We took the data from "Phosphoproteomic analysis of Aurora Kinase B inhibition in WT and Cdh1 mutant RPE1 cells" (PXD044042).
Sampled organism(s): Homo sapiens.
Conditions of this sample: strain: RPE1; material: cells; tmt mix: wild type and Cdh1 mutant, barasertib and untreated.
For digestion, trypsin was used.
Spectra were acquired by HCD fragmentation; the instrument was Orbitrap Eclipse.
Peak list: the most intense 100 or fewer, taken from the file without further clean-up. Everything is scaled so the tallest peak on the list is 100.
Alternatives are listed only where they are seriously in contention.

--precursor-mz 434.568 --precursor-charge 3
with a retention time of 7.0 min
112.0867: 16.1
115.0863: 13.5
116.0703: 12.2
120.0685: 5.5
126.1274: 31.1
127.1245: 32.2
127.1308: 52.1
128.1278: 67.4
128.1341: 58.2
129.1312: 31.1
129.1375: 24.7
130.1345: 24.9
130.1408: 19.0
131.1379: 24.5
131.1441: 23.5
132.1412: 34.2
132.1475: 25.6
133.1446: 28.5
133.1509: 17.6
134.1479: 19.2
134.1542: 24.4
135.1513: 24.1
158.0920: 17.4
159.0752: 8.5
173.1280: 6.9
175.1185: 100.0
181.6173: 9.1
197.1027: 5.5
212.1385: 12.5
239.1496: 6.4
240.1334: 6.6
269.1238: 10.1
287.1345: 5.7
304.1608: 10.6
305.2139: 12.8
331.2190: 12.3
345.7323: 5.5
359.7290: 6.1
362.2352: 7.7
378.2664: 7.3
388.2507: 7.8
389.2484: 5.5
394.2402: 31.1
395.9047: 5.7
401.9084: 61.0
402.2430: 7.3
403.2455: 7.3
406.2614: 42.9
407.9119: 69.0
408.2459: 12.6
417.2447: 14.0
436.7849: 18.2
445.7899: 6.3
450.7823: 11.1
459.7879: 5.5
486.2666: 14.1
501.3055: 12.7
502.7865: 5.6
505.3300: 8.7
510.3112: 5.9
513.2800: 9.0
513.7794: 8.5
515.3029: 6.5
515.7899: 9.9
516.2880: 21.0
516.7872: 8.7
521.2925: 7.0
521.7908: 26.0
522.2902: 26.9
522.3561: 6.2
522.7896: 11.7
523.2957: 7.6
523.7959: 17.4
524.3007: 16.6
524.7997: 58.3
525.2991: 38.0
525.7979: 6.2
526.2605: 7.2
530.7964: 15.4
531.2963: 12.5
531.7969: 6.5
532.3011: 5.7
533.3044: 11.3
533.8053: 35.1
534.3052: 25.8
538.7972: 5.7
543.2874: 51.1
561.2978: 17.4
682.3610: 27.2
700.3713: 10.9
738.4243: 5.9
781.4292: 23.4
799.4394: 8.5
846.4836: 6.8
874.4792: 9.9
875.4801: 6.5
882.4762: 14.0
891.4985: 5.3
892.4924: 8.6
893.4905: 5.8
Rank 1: [+304.2071]-TVRGS[+79.9663]LER
Confidence: very high, 99%
Formula: C45[13C]7H94N15[15N]2O19P
Calculated monoisotopic mass: 1300.6825 Da
Bond coverage: 7 of 7
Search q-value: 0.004
Protein match: Caveolae-associated protein 1 (CAVIN1, Q6NZI2)
Protein positions: 123-130
Species: Homo sapiens
Peak labels: 175.1185 (y1), 128.1278 (reporter), 401.9084 (p-H3PO4+++), 128.1341 (reporter), 127.1308 (reporter), 543.2874 (y5-H3PO4), 406.2614 (b1), 132.1412 (reporter), 127.1245 (reporter), 394.2402 (b5-H3PO4++), 129.1312 (reporter), 126.1274 (reporter), 133.1446 (reporter), 132.1475 (reporter), 130.1345 (reporter), 129.1375 (reporter), 131.1379 (reporter), 134.1542 (reporter), 135.1513 (reporter), 131.1441 (reporter), 134.1479 (reporter), 130.1408 (reporter), 133.1509 (reporter), 158.0920 (y1-NH3), 112.0867 (immonium R-NH3), 486.2666 (y4-H3PO4), 417.2447 (y3), 305.2139 (intact tag), 331.2190 (b3++), 450.7823 (b6-H3PO4++), 304.1608 (y2), 505.3300 (b2), 402.2430 (p-H3PO4+++ 13C), 378.2664 (a1), 515.3029 (b7-H3PO4++), 359.7290 (b4++), 287.1345 (y2-NH3)